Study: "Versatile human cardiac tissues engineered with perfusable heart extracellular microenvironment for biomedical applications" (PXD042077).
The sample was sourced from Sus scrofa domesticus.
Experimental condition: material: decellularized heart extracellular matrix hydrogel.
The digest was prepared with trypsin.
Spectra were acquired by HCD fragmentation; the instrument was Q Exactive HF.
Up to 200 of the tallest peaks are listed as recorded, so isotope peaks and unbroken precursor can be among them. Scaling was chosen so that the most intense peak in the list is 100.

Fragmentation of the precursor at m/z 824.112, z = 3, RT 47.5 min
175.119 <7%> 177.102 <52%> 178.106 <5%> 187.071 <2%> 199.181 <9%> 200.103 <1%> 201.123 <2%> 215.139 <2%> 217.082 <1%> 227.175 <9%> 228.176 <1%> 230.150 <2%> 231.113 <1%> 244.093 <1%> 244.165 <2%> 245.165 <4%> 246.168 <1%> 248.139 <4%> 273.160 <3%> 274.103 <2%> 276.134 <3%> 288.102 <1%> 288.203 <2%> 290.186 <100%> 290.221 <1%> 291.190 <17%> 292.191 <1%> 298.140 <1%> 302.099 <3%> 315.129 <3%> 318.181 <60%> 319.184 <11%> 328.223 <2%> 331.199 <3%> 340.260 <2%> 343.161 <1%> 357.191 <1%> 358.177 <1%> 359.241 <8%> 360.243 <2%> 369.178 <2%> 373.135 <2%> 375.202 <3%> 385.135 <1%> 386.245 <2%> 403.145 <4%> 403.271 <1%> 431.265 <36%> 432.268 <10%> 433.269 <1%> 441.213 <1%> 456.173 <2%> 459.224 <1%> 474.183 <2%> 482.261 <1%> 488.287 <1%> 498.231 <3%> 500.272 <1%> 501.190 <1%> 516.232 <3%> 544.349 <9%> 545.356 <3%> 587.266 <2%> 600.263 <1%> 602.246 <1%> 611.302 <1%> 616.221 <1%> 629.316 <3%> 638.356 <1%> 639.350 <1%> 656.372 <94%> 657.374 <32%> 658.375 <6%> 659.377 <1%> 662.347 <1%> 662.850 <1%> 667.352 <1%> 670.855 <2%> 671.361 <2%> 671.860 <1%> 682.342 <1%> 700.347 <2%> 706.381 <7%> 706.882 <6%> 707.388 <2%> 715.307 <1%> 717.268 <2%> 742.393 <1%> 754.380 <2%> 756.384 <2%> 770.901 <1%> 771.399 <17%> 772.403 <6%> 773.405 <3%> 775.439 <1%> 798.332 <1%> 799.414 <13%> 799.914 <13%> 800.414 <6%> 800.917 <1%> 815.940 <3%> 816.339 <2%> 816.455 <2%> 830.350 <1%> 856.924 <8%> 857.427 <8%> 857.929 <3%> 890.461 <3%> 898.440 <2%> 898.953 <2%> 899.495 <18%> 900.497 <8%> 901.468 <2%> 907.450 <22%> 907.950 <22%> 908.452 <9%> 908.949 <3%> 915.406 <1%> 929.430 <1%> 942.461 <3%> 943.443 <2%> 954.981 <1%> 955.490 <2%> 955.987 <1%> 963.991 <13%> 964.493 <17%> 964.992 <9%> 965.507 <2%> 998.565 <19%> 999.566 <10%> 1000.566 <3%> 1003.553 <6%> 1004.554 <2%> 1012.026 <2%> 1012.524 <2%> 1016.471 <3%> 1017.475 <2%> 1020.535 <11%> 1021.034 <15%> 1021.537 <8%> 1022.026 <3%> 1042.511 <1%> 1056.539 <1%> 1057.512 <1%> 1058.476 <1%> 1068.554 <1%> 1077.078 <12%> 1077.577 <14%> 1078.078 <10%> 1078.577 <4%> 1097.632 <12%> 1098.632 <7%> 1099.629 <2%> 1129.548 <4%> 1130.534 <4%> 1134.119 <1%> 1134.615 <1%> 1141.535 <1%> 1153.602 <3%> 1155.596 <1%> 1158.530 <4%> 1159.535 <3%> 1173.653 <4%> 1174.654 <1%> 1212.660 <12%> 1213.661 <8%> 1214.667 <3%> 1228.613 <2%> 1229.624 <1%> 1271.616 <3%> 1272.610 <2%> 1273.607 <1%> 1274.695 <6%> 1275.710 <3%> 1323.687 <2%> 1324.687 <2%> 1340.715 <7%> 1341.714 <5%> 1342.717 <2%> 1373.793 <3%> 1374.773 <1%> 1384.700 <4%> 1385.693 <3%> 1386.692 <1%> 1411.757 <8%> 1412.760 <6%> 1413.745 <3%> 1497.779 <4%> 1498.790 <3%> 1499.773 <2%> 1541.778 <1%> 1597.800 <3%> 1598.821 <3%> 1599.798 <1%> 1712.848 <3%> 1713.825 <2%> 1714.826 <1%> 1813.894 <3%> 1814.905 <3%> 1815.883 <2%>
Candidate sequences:
* (+57.02)-FLILITDGEAQDVVKDPAEALR, probability 70%
* none of these, probability 30%
Explained peaks: a2 at 290.19; y6 at 656.37; b2 at 318.18; a1 at 177.10; b3 at 431.27; y6 iso1 at 657.37; y17²⁺ iso1 at 907.95; y17²⁺ at 907.45; y9 at 998.57; y8 at 899.50; y7 at 771.40; y18²⁺ iso1 at 964.49; a2 iso1 at 291.19; y19²⁺ iso1 at 1021.03; y20²⁺ iso1 at 1077.58; y18²⁺ at 963.99; y15²⁺ at 799.41; y15²⁺ iso1 at 799.91; y10 at 1097.63; y20²⁺ at 1077.08; y11 at 1212.66; y19²⁺ at 1020.54; b2 iso1 at 319.18; y20²⁺ iso2 at 1078.08; y9 iso1 at 999.57; b3 iso1 at 432.27; y17²⁺ iso2 at 908.45; y18²⁺ iso2 at 964.99; int LI at 227.18; b4 at 544.35; int LI-CO at 199.18; y16²⁺ at 856.92; y3 at 359.24; y8 iso1 at 900.50; y13 at 1411.76; y19²⁺ iso2 at 1021.54; y11 iso1 at 1213.66; y16²⁺ iso1 at 857.43; y13²⁺ at 706.38; y12 at 1340.72; y10 iso1 at 1098.63; y1 at 175.12; y7 iso1 at 772.40; y13²⁺ iso1 at 706.88; y6 iso2 at 658.38; y13 iso1 at 1412.76; y15²⁺ iso2 at 800.41; a1 iso1 at 178.11; y12 iso1 at 1341.71; y20²⁺ iso3 at 1078.58; int TDGE at 403.15; y16²⁺ iso2 at 857.93; b4 iso1 at 545.36; int AQD at 315.13; y11 iso2 at 1214.67; y17 at 1813.89; y9 iso2 at 1000.57; y17²⁺ iso3 at 908.95; y17 iso1 at 1814.91; y7 iso2 at 773.41; int DGE at 302.10; y16 at 1712.85; y13²⁺ iso2 at 707.39; int LIL at 340.26; y18-H2O²⁺ iso1 at 955.49; int IT at 215.14; int PAEA at 369.18; y12 iso2 at 1342.72; y17-H2O²⁺ at 898.44; y12-NH3 at 1323.69; y10 iso2 at 1099.63; y19-NH3²⁺ at 1012.03; int GE at 187.07; y12-NH3 iso1 at 1324.69; int TDG at 274.10; int DGEA at 373.14; int LIT at 328.22; y7-NH3 at 754.38; y19-NH3²⁺ iso1 at 1012.52; y2 at 288.20; y3 iso1 at 360.24; y20-NH3²⁺ at 1068.55; b3 iso2 at 433.27; y15²⁺ iso3 at 800.92; y12-NH3²⁺ at 662.35; y12-NH3²⁺ iso1 at 662.85; int TD at 217.08; a2 iso2 at 292.19; int AQ at 200.10; int PAE at 298.14; int QD at 244.09; int LI iso1 at 228.18; y18-H2O²⁺ at 954.98; a3 at 403.27; int PAEAL at 482.26; y18-H2O²⁺ iso2 at 955.99; y6-NH3 at 639.35; y6-H2O at 638.36; y14²⁺ at 770.90; int QDV at 343.16; b19²⁺ at 1056.54; y6 iso3 at 659.38; y4 at 488.29